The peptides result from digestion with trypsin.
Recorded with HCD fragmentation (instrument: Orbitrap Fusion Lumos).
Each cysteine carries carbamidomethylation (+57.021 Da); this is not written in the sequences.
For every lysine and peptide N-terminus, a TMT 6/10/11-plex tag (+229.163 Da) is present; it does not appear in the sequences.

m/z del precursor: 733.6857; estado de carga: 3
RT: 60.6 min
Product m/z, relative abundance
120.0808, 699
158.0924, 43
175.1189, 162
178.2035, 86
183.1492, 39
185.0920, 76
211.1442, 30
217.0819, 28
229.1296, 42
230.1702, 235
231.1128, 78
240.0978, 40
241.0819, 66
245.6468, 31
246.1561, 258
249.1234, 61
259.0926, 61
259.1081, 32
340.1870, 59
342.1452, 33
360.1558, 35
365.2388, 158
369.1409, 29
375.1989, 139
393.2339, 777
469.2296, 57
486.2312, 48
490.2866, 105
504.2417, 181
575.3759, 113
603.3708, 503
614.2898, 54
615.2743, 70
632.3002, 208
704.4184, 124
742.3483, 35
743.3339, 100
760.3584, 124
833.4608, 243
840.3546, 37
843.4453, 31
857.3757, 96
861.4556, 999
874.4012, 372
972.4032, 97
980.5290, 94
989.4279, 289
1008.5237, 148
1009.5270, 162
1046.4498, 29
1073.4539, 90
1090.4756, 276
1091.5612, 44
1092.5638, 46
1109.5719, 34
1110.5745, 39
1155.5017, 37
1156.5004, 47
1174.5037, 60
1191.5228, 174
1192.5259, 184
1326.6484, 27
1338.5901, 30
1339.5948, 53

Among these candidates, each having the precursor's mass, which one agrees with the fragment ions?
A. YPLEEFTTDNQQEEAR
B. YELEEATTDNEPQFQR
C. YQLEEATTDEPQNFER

A.

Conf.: firm
Peaks accounted for: {"Imm-F": 120.0808, "y(1)-NH3": 158.0924, "y(1)": 175.1189, "internal-PL-CO": 183.1492, "internal-PL": 211.1442, "internal-TD": 217.0819, "y(2)-NH3": 229.1296, "intact tag": 230.1702, "internal-FT-H2O": 231.1128, "internal-EE-H2O": 241.0819, "y(2)": 246.1561, "internal-FT": 249.1234, "internal-EE": 259.0926, "internal-PLE": 340.1870, "a(1)": 365.2388, "y(3)": 375.1989, "b(1)": 393.2339, "internal-PLEE": 469.2296, "y(4)-H2O": 486.2312, "b(2)": 490.2866, "y(4)": 504.2417, "a(3)": 575.3759, "b(3)": 603.3708, "y(5)-H2O": 614.2898, "y(5)-NH3": 615.2743, "y(5)": 632.3002, "y(6)-H2O": 742.3483, "y(6)-NH3": 743.3339, "y(6)": 760.3584, "a(5)": 833.4608, "b(5)-H2O": 843.4453, "y(7)-NH3": 857.3757, "b(5)": 861.4556, "y(7)": 874.4012, "y(8)-NH3": 972.4032, "a(6)": 980.5290, "y(8)": 989.4279, "b(6)": 1008.5237, "b(6)+i": 1009.5270, "y(9)-NH3": 1073.4539, "y(9)": 1090.4756, "b(7)-H2O": 1091.5612, "b(7)-H2O+i": 1092.5638, "b(7)": 1109.5719, "b(7)+i": 1110.5745, "y(10)-NH3": 1174.5037, "y(10)": 1191.5228, "y(10)+i": 1192.5259, "y(11)": 1338.5901}